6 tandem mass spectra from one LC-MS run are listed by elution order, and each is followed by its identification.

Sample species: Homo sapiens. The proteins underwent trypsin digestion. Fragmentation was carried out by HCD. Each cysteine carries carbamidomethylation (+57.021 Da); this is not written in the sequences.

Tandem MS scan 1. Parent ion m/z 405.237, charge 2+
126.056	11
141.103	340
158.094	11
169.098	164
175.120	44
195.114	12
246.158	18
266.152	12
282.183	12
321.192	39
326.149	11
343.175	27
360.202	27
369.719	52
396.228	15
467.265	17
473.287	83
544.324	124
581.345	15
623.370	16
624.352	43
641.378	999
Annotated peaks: a2 (141.10), y1-NH3 (158.09), b2 (169.10), y1 (175.12), int(PP) (195.11), y2 (246.16), b3 (266.15), int(PAI) (282.18), y6++ (321.19), y3-NH3 (343.18), y3 (360.20), y7++ (369.72), int(PAIN) (396.23), int(PAINA) (467.27), y4 (473.29), y5 (544.32), y6-NH3 (624.35), y6 (641.38)
Ranked matches:
- APPAINAR, probability 0.99
Modified residues: none | Formula: C35H60N12O10 | Matched intensity: 97% | Bonds covered: 7 of 7 | Protein match: Tectonic-1 (TCTN1, Q2MV58)

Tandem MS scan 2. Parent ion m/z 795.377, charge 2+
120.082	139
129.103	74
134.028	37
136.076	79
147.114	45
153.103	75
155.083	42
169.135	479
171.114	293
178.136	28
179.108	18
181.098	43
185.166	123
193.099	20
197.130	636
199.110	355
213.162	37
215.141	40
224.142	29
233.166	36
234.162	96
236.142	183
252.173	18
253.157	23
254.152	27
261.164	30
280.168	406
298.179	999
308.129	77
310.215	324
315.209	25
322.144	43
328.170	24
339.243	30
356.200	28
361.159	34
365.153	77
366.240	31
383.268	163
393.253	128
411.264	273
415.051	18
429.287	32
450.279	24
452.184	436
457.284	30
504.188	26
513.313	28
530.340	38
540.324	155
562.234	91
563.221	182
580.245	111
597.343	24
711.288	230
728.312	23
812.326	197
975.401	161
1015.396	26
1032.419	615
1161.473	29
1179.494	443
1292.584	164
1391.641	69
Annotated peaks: immonium F (120.08), y1-H2O (129.10), immonium Y (136.08), y1 (147.11), int(PV-CO) (169.14), a2 (171.11), b2-H2O (181.10), int(VL-CO) (185.17), int(PV) (197.13), b2 (199.11), int(VL) (213.16), int(LF-CO) (233.17), int(LF) (261.16), b3-H2O (280.17), b3 (298.18), int(PVL) (310.22), int(GYT) (322.14), a4 (383.27), b4-H2O (393.25), b4 (411.26), int(PVLF) (457.28), b5-H2O (540.32), y5-H2O (562.23), y5-NH3 (563.22), y5 (580.25), b6-H2O (597.34), y6 (711.29), y7 (812.33), y8 (975.40), y9-NH3 (1015.40), y9 (1032.42), y10-H2O (1161.47), y10 (1179.49), y11 (1292.58), y12 (1391.64)
Ranked matches:
- TPVLFGYTMQ[+0.9840]SGCK, probability 0.99
Modified residues: deamidation on Q10 | Formula: C70H108N16O22S2 | Matched intensity: 82% | Bonds covered: 9 of 13 | Protein match: Tectonic-1 (TCTN1, Q2MV58)

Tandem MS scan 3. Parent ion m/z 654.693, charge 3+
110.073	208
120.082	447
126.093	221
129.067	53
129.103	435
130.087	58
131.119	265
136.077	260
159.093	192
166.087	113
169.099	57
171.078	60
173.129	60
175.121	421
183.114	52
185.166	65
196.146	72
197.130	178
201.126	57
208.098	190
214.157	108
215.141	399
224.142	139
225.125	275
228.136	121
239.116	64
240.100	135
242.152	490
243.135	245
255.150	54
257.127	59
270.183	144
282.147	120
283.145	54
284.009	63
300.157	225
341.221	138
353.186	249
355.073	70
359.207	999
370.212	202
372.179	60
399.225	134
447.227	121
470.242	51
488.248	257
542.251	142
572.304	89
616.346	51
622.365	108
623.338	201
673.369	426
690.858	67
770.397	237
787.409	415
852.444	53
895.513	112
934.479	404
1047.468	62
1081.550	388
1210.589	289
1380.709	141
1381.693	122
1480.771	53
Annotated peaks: immonium F (120.08), immonium K(ac)-NH3 (126.09), y1 (175.12), a2 (214.16), b2-H2O (224.14), b2-NH3 (225.13), b2 (242.15), int(QQ) (257.13), int(VK[+42.0106]) (270.18), int(K[+42.0106]E-H2O) (282.15), int(K[+42.0106]E) (300.16), int(QLV) (341.22), b3-NH3 (353.19), y3 (359.21), b3 (370.21), int(VK[+42.0106]E) (399.23), int(K[+42.0106]EF) (447.23), y4-H2O (470.24), y4 (488.25), y5 (616.35), y6 (673.37), y11++ (690.86), y7 (787.41), y14-NH3++ (852.44), y8 (934.48), y9 (1081.55), y10 (1210.59), y11 (1380.71)
Ranked matches:
- IQQLVK[+42.0106]EFFNGKEPSR, probability 0.99
Modified residues: acetylation on K6 | Formula: C89H140N24O26 | Matched intensity: 60% | Bonds covered: 12 of 15 | Protein match: Endoplasmic reticulum chaperone BiP (HSPA5, P11021)

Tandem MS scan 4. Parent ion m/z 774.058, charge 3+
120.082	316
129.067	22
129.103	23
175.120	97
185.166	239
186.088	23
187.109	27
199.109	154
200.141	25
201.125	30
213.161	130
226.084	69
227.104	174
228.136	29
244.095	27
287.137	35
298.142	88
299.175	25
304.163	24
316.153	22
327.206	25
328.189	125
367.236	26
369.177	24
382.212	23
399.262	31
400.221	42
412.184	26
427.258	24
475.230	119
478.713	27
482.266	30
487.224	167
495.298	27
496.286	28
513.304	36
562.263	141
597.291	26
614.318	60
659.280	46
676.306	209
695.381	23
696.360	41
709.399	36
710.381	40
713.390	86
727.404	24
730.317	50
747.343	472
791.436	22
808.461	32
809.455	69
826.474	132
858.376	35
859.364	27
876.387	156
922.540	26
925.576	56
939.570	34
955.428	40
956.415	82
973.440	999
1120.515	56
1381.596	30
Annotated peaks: immonium F (120.08), y1 (175.12), a2 (185.17), int(AN) (186.09), int(PE-CO) (199.11), int(NL-CO) (200.14), int(VT) (201.13), b2 (213.16), int(NE-H2O) (226.08), int(PE) (227.10), int(NL) (228.14), int(NE) (244.10), y2-NH3 (287.14), int(PEA) (298.14), int(ANL) (299.18), y2 (304.16), int(N[+0.9840]VT) (316.15), b3 (328.19), a4 (399.26), int(TANL) (400.22), int(PEAN) (412.18), b4 (427.26), y4 (475.23), y9-NH3++ (478.71), y9++ (487.22), y5 (562.26), y6-NH3 (659.28), y6 (676.31), b7-H2O (695.38), b7-NH3 (696.36), b7 (713.39), y7-NH3 (730.32), y7 (747.34), b8-H2O (808.46), b8 (826.47), y8-H2O (858.38), y8-NH3 (859.36), y8 (876.39), b9-NH3 (922.54), y9-H2O (955.43), y9-NH3 (956.42), y9 (973.44), y10 (1120.52), y13 (1381.60)
Ranked matches:
- IVN[+0.9840]VTANLISSSFPEANSGNER, probability 0.98
Modified residues: deamidation on N3 | Formula: C98H158N28O37 | Matched intensity: 88% | Bonds covered: 15 of 21 | Protein match: Tectonic-1 (TCTN1, Q2MV58)

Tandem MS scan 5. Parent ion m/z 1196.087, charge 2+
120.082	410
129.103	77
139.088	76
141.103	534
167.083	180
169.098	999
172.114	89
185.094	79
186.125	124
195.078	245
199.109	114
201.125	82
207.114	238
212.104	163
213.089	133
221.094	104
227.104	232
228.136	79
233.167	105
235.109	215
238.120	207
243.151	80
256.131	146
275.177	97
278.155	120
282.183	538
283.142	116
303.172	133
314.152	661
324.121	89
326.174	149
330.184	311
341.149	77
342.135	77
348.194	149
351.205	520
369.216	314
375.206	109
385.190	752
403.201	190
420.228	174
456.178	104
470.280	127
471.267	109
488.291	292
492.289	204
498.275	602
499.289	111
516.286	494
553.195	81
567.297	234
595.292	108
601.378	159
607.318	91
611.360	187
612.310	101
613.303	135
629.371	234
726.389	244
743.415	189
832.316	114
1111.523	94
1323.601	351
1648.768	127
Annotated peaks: immonium F (120.08), y1-H2O (129.10), a2 (141.10), b2 (169.10), int(PD-CO) (185.09), int(PE-CO) (199.11), int(LS) (201.13), int(SF-CO) (207.11), int(NP) (212.10), int(PD) (213.09), int(PE) (227.10), int(IN) (228.14), int(SF) (235.11), y2 (278.16), b3 (282.18), int(PDE-H2O) (324.12), int(PEV) (326.17), int(LSF-H2O) (330.18), int(NPE) (341.15), int(PDE) (342.14), int(LSF) (348.19), b4-H2O (351.21), b4 (369.22), int(FIN) (375.21), int(PDEN) (456.18), a5 (488.29), y4 (492.29), b5-H2O (498.28), b5 (516.29), a6 (601.38), y5 (607.32), b6-H2O (611.36), b6 (629.37), b7-NH3 (726.39), b7 (743.42), y9 (1111.52), y11 (1323.60), y14 (1648.77)
Ranked matches:
- PALSFINPEVPDENNFDTLMK, probability 0.99
Modified residues: none | Formula: C107H163N25O35S | Matched intensity: 67% | Bonds covered: 11 of 20 | Protein match: Tectonic-1 (TCTN1, Q2MV58)

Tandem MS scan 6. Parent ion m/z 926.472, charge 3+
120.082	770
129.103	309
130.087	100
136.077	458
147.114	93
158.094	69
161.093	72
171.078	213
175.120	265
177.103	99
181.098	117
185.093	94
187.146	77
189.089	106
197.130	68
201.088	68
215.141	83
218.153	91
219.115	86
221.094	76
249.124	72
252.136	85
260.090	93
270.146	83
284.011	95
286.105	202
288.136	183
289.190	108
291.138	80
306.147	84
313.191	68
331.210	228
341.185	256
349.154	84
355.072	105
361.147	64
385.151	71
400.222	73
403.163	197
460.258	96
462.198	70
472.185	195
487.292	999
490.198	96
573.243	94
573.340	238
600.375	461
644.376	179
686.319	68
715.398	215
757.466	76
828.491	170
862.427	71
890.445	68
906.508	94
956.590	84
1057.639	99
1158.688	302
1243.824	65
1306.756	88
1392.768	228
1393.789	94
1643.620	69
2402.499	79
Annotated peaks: immonium F (120.08), y1-H2O (129.10), y1-NH3 (130.09), immonium Y (136.08), y1 (147.11), a2 (161.09), b2-H2O (171.08), int(TL-CO) (187.15), b2 (189.09), int(TL-H2O) (197.13), int(AE) (201.09), int(TL) (215.14), y2 (218.15), int(FT) (249.12), int(PTA-H2O) (252.14), int(SDG) (260.09), int(PTA) (270.15), b3-H2O (286.11), int(GFT-H2O) (288.14), y3 (289.19), int(GFT) (306.15), int(PTAA) (341.19), int(TLNA) (400.22), y5 (487.29), b5-H2O (490.20), y6 (600.38), y12-H2O++ (644.38), y7 (715.40), y8 (828.49), y9 (956.59), y10 (1057.64), y11 (1158.69), y13 (1392.77)
Ranked matches:
- TSDGFTLNAESYVSFTTKLDIPTAAK, probability 0.90
Modified residues: none | Formula: C124H193N29O43 | Matched intensity: 67% | Bonds covered: 12 of 25 | Protein match: Tectonic-1 (TCTN1, Q2MV58)